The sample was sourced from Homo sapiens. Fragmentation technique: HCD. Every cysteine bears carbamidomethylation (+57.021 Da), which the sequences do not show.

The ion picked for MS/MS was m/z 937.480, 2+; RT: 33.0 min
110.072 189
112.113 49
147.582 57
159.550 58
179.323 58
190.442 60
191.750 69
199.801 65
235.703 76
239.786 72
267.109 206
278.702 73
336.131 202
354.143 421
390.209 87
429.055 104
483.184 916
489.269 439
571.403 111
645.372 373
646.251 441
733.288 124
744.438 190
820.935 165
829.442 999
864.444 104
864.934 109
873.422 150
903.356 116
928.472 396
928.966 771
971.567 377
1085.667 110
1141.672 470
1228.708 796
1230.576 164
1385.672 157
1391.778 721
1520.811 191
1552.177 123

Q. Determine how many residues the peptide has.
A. Residues: 17.

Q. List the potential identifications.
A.
  SEHEYSGLNIVRPSTGK (99%)

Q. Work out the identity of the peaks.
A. imm H 110.07, EH internal 267.11, b_3-H2O 336.13, b_3 354.14, b_4 483.18, y_5 489.27, y_6 645.37, b_5 646.25, b_6 733.29, y_7 744.44, y_15-NH3++ 820.94, y_15++ 829.44, parent-H2O++ 928.47, parent-NH3++ 928.97, y_9 971.57, y_11 1141.67, y_12 1228.71, b_12 1385.67, y_13 1391.78, y_14 1520.81

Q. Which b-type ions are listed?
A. b3, b4, b5, b6 and b12.

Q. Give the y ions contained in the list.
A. y5, y6, y7, y9, y11, y12, y13, y14 and y15.

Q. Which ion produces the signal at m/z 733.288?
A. Identity of m/z 733.288: b_6 - the first 6 residues (SEHEYS), charge 1+.

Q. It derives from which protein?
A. UBX domain-containing protein 2B (UBXN2B, Q14CS0), residues 67 to 83.